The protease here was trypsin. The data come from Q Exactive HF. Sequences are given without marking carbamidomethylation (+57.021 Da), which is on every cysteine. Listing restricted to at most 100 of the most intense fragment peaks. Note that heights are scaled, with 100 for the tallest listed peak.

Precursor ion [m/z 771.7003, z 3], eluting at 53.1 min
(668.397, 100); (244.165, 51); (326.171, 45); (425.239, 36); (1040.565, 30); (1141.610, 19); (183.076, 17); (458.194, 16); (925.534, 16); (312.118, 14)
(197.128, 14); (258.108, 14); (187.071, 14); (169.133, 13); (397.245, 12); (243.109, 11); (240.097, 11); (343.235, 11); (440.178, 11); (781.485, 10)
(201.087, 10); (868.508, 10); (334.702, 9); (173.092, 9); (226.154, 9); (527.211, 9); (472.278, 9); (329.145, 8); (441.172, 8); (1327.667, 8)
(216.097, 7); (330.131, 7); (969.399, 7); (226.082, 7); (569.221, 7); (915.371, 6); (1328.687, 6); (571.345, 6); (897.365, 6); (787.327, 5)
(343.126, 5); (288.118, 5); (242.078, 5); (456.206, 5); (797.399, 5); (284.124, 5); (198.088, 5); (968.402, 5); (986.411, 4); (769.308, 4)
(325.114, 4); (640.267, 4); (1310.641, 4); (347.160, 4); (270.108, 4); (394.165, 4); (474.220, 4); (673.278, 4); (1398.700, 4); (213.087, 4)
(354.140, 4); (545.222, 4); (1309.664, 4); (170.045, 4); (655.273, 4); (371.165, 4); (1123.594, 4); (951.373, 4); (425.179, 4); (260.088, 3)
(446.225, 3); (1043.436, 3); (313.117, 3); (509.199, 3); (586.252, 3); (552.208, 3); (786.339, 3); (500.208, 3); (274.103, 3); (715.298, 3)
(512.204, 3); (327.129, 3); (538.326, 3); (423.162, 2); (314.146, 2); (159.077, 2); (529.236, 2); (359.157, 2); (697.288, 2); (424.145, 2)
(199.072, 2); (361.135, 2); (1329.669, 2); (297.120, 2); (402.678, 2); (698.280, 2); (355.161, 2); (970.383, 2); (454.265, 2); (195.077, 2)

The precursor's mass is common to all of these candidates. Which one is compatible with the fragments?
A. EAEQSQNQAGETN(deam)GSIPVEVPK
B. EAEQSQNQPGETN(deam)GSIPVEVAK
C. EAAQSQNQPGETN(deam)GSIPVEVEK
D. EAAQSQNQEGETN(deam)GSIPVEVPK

EAEQSQNQAGETN(deam)GSIPVEVPK (A).

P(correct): 0.99
Fragment annotation: [(668.40, "y6+"), (244.17, "y2+"), (326.17, "internal PVE"), (425.24, "internal PVEV"), (1040.57, "y10+"), (1141.61, "y11+"), (183.08, "b2-H2O+"), (458.19, "b4+"), (925.53, "y9+"), (312.12, "b3-H2O+"), (197.13, "internal PV"), (258.11, "internal EQ"), (187.07, "internal GE"), (169.13, "internal PV-CO"), (397.25, "internal SIPV"), (243.11, "internal QN"), (240.10, "internal EQ-H2O"), (343.24, "y3+"), (440.18, "b4-H2O+"), (781.49, "y7+"), (201.09, "b2+"), (868.51, "y8+"), (334.70, "y6++"), (173.09, "a2+"), (226.15, "y2-H2O+"), (527.21, "b5-H2O+"), (472.28, "y4+"), (329.15, "internal AEQ"), (1327.67, "y13+"), (216.10, "internal QS"), (330.13, "b3+"), (969.40, "b9-NH3+"), (915.37, "b8+"), (571.35, "y5+"), (897.37, "b8-H2O+"), (787.33, "b7+"), (288.12, "internal GET"), (242.08, "internal N(deam)GS-H2O"), (198.09, "internal QS-H2O"), (968.40, "b9-H2O+"), (986.41, "b9+"), (769.31, "b7-H2O+"), (1310.64, "y13-NH3+"), (270.11, "internal GET-H2O"), (673.28, "b6+"), (1398.70, "y14+"), (545.22, "b5+"), (1309.66, "y13-H2O+"), (655.27, "b6-H2O+"), (371.17, "internal QNQ"), (1123.59, "y11-H2O+"), (260.09, "internal N(deam)GS"), (1043.44, "b10+"), (274.10, "internal TN(deam)G"), (314.15, "internal NQA"), (159.08, "internal GE-CO"), (359.16, "internal AGET"), (361.14, "internal TN(deam)GS"), (454.27, "y4-H2O+")]